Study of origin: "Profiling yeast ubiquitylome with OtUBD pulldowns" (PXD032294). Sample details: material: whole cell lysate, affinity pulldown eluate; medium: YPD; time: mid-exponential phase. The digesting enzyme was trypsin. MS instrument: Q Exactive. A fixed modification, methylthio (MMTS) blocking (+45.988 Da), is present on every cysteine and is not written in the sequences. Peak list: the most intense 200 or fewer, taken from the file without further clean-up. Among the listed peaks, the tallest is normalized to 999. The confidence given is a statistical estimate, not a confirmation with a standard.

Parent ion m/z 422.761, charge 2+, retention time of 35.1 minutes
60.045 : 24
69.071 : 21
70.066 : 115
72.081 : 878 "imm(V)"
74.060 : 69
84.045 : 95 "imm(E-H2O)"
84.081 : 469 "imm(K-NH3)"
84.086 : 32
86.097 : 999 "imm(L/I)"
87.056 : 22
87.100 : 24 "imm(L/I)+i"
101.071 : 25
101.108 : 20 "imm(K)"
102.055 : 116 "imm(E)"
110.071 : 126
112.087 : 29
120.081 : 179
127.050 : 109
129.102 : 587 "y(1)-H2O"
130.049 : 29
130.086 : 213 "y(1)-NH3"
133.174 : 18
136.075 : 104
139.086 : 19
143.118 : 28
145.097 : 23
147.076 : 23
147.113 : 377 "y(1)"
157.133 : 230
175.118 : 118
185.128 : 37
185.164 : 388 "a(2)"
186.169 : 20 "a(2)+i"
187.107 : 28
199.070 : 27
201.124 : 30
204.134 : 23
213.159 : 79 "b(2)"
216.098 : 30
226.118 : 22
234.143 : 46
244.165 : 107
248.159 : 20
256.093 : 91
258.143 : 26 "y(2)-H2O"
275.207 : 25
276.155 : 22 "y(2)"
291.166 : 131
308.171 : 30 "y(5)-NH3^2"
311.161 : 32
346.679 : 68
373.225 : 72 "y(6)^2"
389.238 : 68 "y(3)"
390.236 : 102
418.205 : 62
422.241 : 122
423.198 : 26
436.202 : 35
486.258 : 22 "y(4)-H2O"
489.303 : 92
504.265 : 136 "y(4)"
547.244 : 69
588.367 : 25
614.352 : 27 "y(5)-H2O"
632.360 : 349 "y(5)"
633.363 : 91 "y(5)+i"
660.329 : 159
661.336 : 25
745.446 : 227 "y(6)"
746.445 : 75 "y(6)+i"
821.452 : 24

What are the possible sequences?
VLKDLEK
Match probability: 99%
Other contenders: nothing close

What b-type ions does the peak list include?
b2.